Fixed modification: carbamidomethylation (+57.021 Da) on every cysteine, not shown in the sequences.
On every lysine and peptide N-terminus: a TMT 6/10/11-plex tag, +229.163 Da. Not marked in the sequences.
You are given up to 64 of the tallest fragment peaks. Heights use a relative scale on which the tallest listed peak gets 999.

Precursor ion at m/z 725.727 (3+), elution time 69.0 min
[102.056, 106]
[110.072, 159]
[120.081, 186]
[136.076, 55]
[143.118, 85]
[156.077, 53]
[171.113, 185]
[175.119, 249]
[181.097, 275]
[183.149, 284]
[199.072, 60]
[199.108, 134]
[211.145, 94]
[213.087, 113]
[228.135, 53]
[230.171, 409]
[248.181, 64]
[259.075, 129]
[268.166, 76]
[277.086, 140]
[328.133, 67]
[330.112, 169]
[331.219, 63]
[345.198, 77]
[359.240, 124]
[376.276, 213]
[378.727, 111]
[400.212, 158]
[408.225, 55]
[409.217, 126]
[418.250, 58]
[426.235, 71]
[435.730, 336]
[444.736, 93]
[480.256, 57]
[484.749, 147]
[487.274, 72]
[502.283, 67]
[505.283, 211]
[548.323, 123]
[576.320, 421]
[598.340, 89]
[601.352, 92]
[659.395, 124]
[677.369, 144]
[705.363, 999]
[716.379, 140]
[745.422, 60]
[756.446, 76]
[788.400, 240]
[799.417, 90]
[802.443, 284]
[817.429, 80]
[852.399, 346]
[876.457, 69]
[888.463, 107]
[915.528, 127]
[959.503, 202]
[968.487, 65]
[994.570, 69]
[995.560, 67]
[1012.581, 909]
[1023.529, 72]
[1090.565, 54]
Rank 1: TSSAEM[Oxidation]PTIPLGSAVEAIR [99%]
Modifications: oxidation on M6
Backbone bonds with an ion: 12 of 18
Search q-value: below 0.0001
Precursor neutral mass: 2174.159 Da
Order taken from the database: P7-I9, S13-E16, A17-I18
Fragment annotation: Imm-E = 102.056; y1 = 175.119; intact tag = 230.171; int(PLG) = 268.166; b1 = 331.219; y3 = 359.240; b2 = 418.250; int(PLGSA) = 426.235; b3-H2O = 487.274; b3 = 505.283; a4 = 548.323; b4 = 576.320; a5 = 677.369; b5 = 705.363; y7 = 745.422; b6-CH4SO = 788.400; y8 = 802.443; b6 = 852.399; y9 = 915.528; y10-H2O = 994.570; y10-NH3 = 995.560; y10 = 1012.581

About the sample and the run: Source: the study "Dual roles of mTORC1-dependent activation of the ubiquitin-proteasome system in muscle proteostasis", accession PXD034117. Material from Mus musculus was analysed. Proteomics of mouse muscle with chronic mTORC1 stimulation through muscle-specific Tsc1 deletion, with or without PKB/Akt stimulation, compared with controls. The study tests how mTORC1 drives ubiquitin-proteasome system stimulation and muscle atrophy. Recorded for this sample: material: skeletal muscle. Proteins were cut into peptides with trypsin. The peptides were measured on Q Exactive HF.